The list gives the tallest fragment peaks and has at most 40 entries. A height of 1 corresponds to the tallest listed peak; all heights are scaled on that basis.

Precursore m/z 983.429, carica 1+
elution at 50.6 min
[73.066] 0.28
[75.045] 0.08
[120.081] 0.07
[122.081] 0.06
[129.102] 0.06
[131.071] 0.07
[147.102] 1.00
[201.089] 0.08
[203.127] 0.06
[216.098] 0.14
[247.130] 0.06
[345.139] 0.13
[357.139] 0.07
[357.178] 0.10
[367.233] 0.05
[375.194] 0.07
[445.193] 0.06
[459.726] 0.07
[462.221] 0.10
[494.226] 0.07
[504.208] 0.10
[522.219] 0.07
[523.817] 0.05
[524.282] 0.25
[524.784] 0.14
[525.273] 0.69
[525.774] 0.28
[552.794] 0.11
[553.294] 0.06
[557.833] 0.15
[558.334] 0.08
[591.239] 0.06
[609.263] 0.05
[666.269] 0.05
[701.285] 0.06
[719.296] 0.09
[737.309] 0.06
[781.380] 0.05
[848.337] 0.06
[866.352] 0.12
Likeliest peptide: AESSFSQEV
Match confidence: very strong
Theoretical neutral mass: 982.4244 Da; Intensity explained: 27%; Species: Homo sapiens; Residues the ladder does not order: A1-E2, S3-F5
Peak annotations: {"345.139": "internal-SQE", "866.352": "b8", "504.208": "b5-H2O", "462.221": "y4", "357.178": "y3-H2O", "719.296": "b7-H2O", "201.089": "b2", "522.219": "b5", "494.226": "a5", "375.194": "y3", "120.081": "imm(F)", "357.139": "b4-H2O", "737.309": "b7", "445.193": "y4-NH3", "848.337": "b8-H2O", "591.239": "b6-H2O", "247.130": "y2", "609.263": "b6"}

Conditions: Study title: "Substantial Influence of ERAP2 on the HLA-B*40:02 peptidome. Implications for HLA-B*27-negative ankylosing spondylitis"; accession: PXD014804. The sample is from Homo sapiens. Experimental condition: strain: HMy2.C1R transfected with HLA-B*40:02; material: B lymphoblastoid cells; extract: HLA class I-bound peptides (W6/32 immunoaffinity, acid elution). These peptides were analyzed without prior protease digestion. Mass spectrometer: Q Exactive. Fragmentation method: HCD.